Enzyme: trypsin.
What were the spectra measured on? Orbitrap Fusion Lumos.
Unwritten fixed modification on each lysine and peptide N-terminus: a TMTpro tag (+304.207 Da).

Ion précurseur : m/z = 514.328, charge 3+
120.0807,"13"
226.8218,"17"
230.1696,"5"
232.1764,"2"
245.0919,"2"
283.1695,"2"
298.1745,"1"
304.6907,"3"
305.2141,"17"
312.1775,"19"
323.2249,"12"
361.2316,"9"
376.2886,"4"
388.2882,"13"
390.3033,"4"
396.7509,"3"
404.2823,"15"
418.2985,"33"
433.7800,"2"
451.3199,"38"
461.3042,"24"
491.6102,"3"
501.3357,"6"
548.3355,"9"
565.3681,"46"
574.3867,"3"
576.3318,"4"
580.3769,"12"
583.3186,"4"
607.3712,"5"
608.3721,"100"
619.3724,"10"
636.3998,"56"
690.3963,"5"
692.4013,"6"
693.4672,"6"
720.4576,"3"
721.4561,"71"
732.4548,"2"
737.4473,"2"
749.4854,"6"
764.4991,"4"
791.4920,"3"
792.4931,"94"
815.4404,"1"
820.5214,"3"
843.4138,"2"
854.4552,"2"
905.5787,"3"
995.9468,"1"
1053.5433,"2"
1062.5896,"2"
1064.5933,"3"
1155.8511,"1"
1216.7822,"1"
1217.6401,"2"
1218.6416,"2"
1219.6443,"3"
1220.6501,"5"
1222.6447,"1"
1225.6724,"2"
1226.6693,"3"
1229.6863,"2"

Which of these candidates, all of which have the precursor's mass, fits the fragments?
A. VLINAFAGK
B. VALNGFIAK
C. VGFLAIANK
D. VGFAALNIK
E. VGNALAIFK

The answer is C, VGFLAIANK. b and y ions matched to peaks: 2 for A, 2 for B, 11 for C, 4 for D and 3 for E.

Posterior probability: 99%
Assignments: 608.3721: b3+, 792.4931: b5+, 721.4561: b4+, 636.3998: y3+, 565.3681: y2+, 451.3199: y1+, 461.3042: b2+, 305.2141: intact tag, 404.2823: b1+, 120.0807: immonium F, 580.3769: a3+, 619.3724: y3-NH3+, 548.3355: y2-NH3+, 749.4854: y4+, 764.4991: a5+, 376.2886: a1+, 820.5214: y5+, 905.5787: b6+, 732.4548: y4-NH3+